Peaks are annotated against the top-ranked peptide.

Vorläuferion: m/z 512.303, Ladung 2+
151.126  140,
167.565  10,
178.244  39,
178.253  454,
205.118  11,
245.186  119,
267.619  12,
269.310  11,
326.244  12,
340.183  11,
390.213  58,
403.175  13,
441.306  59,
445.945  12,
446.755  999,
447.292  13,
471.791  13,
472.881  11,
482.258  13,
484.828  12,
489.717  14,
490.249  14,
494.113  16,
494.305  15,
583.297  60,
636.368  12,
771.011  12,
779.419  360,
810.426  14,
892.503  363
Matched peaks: [(245.186, "y2 +LI"), (441.306, "y4 +PV"), (583.297, "b5"), (779.419, "b7 +PV"), (390.213, "b7^2+"), (892.503, "b8 +L"), (446.755, "b8^2+"), (326.244, "y3-H2O")]
Putative IDs: {"(-17.03)-QPRFAPVLI": 0.90}
Modified residues: cyclisation to pyroglutamate on the N-terminus
Elemental formula: C50H78N12O11
Backbone bonds with an ion: 3 of 8
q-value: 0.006
Protein: U3 small nucleolar RNA-associated protein 15 homolog (UTP15, Q8TED0)
Taxon: Homo sapiens
Neutral mass: 1022.591 Da
Stretches of unproven order: Q1-A5, P6-V7

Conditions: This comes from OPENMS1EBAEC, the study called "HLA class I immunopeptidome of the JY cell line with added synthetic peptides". The sample comes from Homo sapiens. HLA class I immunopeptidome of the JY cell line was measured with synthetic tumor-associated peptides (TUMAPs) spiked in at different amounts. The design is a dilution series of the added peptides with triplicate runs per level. Sample conditions: strain: JY cell line. Proteolytic digestion was not part of the sample preparation. Fragmentation used: CID.